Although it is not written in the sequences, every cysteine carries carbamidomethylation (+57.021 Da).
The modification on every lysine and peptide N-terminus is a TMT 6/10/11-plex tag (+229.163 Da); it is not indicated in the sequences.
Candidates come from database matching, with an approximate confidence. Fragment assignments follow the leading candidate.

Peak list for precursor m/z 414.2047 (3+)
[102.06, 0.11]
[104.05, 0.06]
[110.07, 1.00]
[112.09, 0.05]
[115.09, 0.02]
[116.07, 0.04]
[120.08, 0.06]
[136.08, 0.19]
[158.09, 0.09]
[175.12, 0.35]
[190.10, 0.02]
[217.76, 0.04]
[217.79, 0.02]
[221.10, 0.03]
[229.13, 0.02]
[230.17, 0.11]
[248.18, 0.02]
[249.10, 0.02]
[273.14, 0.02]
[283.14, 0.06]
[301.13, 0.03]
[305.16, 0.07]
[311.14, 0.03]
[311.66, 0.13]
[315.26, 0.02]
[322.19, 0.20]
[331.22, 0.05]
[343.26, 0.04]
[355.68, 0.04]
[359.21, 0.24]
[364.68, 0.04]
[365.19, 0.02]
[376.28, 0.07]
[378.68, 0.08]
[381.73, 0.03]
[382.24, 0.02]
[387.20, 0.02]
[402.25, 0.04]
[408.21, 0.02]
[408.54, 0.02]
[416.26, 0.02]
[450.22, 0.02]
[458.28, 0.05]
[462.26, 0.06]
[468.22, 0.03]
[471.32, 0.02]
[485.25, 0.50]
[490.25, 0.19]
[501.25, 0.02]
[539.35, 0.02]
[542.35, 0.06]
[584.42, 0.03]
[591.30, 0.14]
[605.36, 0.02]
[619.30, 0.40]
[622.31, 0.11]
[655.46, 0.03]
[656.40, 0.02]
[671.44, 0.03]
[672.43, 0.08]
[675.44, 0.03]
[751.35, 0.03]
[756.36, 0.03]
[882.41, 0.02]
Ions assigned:
175.12 → y1
322.19 → y2
485.25 → y3
622.31 → y4
311.66 → y4 2+
751.35 → y5
359.21 → b1
490.25 → b2
619.30 → b3
756.36 → b4
378.68 → b4 2+
158.09 → y1-NH3
305.16 → y2-NH3
468.22 → y3-NH3
331.22 → a1
462.26 → a2
591.30 → a3
408.21 → parent-H2O 3+
273.14 → int HY-CO
283.14 → int YF-CO
301.13 → int HY
311.14 → int YF
102.06 → imm(E)
104.05 → imm(M)
110.07 → imm(H)
112.09 → imm(R-NH3)
120.08 → imm(F)
136.08 → imm(Y)
230.17 → cleaved tag
408.54 → parent-H2O 3+ isotope
Top candidate: EMEHYFR, 0.99
Formula: C53[13C]4H82N13[15N]O15S
Calculated monoisotopic mass: 1239.5909 Da
Mass error: +1.1 ppm
Explained intensity: 82%
Backbone bonds with an ion: 6 of 6
Protein match: Phosphoacetylglucosamine mutase (Pgm3, A6I1U8)
Species: Rattus norvegicus

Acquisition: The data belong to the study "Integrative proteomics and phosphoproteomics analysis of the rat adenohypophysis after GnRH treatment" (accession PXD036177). Organism of origin: Rattus norvegicus. Conditions of this sample: material: adenohypophysis; multiplexed conditions: negative control and GnRH (gonadorelin) treated. Enzyme: trypsin. Precursors were fragmented using HCD; instrument: Q Exactive HF.